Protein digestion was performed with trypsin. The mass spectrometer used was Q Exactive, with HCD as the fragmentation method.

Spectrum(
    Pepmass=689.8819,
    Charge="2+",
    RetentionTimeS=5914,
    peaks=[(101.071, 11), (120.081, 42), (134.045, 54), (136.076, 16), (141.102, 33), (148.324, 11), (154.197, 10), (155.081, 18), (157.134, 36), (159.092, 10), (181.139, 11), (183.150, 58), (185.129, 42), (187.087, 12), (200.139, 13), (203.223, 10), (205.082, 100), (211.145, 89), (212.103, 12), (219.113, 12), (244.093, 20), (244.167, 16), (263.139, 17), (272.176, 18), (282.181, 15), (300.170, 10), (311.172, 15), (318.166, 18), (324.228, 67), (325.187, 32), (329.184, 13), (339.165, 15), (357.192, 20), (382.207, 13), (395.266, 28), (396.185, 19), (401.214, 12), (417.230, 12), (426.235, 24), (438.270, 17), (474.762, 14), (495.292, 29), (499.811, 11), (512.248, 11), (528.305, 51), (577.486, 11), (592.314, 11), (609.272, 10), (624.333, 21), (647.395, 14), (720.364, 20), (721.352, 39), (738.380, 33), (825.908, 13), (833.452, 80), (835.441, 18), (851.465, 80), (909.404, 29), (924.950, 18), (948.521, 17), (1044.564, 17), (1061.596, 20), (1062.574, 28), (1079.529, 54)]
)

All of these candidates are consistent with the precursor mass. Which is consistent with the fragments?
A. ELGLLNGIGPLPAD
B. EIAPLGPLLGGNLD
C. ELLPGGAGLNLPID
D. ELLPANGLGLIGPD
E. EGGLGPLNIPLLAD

EGGLGPLNIPLLAD, listed as E.

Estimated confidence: 0.99
Identified fragments: 134.05 y(1); 205.08 y(2); 318.17 y(3); 528.31 y(5); 244.09 b(3); 624.33 b(7); 738.38 b(8); 851.47 b(9); 948.52 b(10); 1061.60 b(11); 339.17 b(4)-H2O; 396.19 b(5)-H2O; 720.36 b(8)-H2O; 721.35 b(8)-NH3; 833.45 b(9)-H2O; 1044.56 b(11)-NH3; 324.23 internal-IPL; 325.19 internal-PLN; 382.21 internal-GPLN; 395.27 internal-PLLA; 438.27 internal-PLNI